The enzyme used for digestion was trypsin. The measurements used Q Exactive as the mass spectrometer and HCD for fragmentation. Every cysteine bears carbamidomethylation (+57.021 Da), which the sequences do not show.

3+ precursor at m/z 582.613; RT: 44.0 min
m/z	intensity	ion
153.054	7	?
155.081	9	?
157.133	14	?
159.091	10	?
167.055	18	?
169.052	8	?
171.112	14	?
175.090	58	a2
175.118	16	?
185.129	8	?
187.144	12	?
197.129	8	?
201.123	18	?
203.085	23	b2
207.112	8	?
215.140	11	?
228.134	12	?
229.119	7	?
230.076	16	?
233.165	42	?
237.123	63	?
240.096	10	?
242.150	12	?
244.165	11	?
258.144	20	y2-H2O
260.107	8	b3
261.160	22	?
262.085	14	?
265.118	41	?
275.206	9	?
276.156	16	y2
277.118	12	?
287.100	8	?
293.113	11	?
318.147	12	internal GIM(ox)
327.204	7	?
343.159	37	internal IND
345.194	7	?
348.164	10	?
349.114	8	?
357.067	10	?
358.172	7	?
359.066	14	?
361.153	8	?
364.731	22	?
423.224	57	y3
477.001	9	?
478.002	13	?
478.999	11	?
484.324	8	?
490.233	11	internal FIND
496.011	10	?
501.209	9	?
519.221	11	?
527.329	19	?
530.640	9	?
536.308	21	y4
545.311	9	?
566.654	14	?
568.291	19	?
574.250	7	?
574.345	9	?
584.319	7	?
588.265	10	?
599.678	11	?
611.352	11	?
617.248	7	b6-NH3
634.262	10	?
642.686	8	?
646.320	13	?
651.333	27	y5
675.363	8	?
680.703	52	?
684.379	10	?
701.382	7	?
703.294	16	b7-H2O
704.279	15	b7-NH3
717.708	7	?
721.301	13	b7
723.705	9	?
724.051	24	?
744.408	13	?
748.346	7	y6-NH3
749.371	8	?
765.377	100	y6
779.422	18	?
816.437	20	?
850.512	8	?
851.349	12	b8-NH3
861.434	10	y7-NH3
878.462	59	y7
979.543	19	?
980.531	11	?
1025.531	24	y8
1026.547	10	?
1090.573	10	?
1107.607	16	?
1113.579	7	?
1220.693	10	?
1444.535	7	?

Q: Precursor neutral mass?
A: The neutral mass is 1744.817 Da, from (m/z − 1.00728) × 3.

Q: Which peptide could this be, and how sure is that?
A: AMGIM(ox)NSFINDIFEK
Chance of being right: 99%
Alternative assignments: none close